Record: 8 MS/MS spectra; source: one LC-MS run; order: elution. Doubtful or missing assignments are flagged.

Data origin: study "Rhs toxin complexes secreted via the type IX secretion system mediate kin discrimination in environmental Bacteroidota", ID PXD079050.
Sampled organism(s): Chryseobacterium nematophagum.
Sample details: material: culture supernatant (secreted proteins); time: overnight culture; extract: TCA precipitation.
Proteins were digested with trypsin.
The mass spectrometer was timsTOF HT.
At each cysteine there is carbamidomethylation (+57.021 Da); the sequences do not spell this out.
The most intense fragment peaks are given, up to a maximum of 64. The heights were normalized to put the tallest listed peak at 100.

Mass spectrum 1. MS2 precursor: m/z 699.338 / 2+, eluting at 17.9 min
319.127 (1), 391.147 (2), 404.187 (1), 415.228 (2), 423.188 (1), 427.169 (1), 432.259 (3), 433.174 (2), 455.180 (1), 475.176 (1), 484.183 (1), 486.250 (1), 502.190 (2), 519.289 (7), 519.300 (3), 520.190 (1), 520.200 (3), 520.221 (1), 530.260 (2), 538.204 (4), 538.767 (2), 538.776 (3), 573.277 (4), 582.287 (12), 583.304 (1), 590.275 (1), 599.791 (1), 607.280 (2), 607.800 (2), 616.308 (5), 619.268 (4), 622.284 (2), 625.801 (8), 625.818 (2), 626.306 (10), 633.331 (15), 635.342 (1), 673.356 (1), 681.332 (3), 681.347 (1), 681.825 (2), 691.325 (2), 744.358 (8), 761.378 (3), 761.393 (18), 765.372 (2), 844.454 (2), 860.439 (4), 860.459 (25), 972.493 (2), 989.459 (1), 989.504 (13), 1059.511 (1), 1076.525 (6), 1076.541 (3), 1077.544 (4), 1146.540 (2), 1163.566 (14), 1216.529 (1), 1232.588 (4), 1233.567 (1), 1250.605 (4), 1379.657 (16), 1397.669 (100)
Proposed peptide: FSSSEVQNSKER
Probability: 99%
Matched intensity: 76%; Stretches of unproven order: K10-R12
What each peak is: precursor 1397.67, y7 860.46, y6 761.39, y5 633.33, y10 1163.57, y8 989.50, y10 2+ 582.29, y11 2+ isotope 626.31, y11 2+ 625.80, y6-NH3 744.36, y4 519.29, y5-NH3 616.31, y10-H2O 2+ 573.28, b6-H2O 619.27, y11-H2O 1232.59, y11 1250.61, b5-H2O 520.20, y3 432.26, y9 1076.54, y9-NH3 2+ 530.26, internal-SSSE 391.15, y3-NH3 415.23, y10-NH3 1146.54, y9 2+ 538.77, y8-H2O 2+ 486.25, y11-NH3 1233.57, y9-NH3 1059.51

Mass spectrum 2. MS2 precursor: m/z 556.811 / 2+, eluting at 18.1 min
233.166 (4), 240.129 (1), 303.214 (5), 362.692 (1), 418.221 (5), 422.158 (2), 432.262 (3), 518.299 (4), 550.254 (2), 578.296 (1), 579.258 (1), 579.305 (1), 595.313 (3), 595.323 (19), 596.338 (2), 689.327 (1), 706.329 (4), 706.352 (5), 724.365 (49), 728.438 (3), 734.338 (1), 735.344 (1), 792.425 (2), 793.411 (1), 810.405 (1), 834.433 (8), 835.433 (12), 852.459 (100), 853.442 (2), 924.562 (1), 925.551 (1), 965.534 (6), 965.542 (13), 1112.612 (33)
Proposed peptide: FIKEYEKR
Probability: 99%
Matched intensity: 86%; Stretches of unproven order: K7-R8
What each peak is: y6 852.46, y5 724.37, precursor 1112.61, y4 595.32, y7 965.54, y6-NH3 835.43, y2 303.21, y6-NH3 2+ 418.22, y5-H2O 706.35, b4 518.30, a2 233.17, y3 432.26, internal-KEYE 550.25, internal-EYE 422.16, y4-NH3 578.30, b6 810.41

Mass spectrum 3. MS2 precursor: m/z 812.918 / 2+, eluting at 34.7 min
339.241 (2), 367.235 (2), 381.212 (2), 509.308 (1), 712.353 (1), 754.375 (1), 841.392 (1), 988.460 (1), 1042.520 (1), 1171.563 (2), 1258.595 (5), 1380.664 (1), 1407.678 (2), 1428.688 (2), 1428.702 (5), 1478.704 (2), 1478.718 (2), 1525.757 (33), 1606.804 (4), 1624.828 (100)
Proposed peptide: VPGISEEEFQKYAK
Probability: 99%
Matched intensity: 95%; Stretches of unproven order: G3-I4
What each peak is: precursor 1624.83, y13 1525.76, y10 1258.60, y12 1428.70, b13 1478.72, a4 339.24, b4 367.24, y3 381.21, b12 1407.68, y9 1171.56, y8 1042.52, y4 509.31, b7 712.35, y13-H2O 2+ 754.38, b9 988.46, b8 841.39

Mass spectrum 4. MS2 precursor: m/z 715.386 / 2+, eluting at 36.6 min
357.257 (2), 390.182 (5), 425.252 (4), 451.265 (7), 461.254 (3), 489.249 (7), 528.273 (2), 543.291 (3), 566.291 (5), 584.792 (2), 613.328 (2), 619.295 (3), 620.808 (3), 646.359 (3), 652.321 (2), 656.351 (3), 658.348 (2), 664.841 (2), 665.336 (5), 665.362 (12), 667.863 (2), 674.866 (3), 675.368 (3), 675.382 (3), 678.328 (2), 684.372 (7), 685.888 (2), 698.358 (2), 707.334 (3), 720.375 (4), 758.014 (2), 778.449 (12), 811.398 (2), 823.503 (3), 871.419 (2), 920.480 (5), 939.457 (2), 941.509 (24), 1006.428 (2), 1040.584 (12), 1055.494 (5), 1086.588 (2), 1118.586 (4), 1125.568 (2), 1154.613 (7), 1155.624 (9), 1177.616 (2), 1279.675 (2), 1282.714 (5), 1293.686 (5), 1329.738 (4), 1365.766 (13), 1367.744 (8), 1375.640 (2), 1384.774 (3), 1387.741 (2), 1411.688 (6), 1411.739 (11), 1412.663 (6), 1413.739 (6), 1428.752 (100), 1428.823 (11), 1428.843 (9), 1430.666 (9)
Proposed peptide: M(+15.99)KNVYIVDYIR
Probability: 99%
Matched intensity: 28%; Stretches of unproven order: Y9-R11
What each peak is: y7 941.51, y6 778.45, y8 1040.58, y5 665.36, y9 isotope 1155.62, y9 1154.61, b4 489.25, y3 451.27, y10 1282.71, y4 566.29, b3 390.18, b4-CH4SO 425.25, a4 461.25, b5 652.32

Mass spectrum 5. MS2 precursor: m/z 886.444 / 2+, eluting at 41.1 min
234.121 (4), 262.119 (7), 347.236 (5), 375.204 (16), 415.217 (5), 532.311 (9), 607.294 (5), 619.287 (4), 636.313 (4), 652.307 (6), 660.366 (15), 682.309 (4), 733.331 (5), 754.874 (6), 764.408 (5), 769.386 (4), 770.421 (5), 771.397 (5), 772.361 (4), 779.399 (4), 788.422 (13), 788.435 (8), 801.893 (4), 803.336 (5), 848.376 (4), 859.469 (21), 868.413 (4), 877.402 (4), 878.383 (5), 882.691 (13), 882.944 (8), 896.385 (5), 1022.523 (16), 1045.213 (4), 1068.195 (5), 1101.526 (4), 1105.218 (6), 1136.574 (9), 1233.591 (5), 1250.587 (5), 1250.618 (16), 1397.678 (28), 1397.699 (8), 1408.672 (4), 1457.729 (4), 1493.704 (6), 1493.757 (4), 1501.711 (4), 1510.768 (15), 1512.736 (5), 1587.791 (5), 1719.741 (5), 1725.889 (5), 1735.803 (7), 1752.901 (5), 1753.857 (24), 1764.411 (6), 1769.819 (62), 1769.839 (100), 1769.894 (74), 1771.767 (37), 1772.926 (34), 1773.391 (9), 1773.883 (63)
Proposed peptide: NFIFNNYAQQNASLK
Probability: 99%
Matched intensity: 26%; Stretches of unproven order: N1-F2, N11-K15
What each peak is: y12 1397.68, y8 859.47, y11 1250.62, y9 1022.52, b3 375.20, y6 660.37, y13 1510.77, y7 788.42, y5 532.31, y10 1136.57, b2 262.12, b6-NH3 733.33, y11-NH3 1233.59, y7-NH3 771.40, y7-H2O 770.42, b7-NH3 896.39, b5 636.31, a2 234.12, y13-NH3 1493.76, b5-NH3 619.29

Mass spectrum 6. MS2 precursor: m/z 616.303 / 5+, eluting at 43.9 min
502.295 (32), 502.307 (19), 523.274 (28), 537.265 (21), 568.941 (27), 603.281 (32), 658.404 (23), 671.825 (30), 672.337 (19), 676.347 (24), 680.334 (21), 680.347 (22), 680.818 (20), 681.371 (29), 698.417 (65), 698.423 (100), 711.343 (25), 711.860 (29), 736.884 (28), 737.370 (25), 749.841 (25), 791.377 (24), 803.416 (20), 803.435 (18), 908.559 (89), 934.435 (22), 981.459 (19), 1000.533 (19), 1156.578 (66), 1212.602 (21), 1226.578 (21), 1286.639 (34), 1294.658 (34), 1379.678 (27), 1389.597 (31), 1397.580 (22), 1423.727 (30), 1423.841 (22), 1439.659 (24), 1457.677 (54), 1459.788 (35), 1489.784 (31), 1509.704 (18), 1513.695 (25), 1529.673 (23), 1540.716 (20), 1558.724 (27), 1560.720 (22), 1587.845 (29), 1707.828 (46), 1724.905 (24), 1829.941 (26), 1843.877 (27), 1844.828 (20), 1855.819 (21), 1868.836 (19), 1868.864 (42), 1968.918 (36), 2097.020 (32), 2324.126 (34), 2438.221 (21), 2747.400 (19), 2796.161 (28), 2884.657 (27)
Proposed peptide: NSQYFIDLEDQHGAHNYHPLPVVLDR
Probability: 90%
Matched intensity: 21%; Stretches of unproven order: N1-F5, I6-D7, E9-Q11, G13-A14, H15-H18, P19-L20, P21-V22, V23-R26
What each peak is: y8 908.56, y6 698.42, y12 1459.79, y4 502.30, y18 2097.02, y14 1587.85, y19 3+ 737.37, y15 1724.91, b13-H2O 1529.67, y21 2438.22, b8 981.46

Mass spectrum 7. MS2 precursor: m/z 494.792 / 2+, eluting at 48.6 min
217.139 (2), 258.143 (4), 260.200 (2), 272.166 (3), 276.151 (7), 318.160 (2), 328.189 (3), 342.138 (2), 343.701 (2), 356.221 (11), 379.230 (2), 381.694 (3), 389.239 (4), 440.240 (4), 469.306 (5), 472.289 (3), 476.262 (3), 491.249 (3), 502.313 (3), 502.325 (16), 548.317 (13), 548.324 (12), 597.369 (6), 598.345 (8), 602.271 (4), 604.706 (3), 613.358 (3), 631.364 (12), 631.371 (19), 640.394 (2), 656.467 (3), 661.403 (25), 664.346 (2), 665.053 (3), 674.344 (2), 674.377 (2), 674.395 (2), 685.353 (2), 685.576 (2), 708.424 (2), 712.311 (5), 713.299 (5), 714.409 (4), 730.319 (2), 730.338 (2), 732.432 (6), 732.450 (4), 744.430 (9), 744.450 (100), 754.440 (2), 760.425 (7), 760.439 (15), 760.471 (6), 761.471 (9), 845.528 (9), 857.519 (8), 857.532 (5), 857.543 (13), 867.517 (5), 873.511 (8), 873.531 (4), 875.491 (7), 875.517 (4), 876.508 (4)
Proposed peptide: MILELLEK
Probability: 99%
Matched intensity: 32%; Stretches of unproven order: L6-K8
What each peak is: y6 744.45, y4 502.33, y5 631.36, y7 857.53, y3 389.24, y2-H2O 258.14, y5-H2O 613.36, a2 217.14

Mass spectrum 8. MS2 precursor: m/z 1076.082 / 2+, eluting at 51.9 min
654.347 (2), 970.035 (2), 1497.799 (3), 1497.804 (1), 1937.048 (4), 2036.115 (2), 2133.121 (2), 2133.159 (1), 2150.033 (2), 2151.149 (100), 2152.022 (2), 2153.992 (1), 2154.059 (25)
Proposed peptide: DVPTQLPQHIELVTYLER
Probability: 60%
Other contenders: none of these [40%]
What each peak is: precursor 2151.15, y16 1937.05, b6 654.35, y17 2036.12, y12 1497.80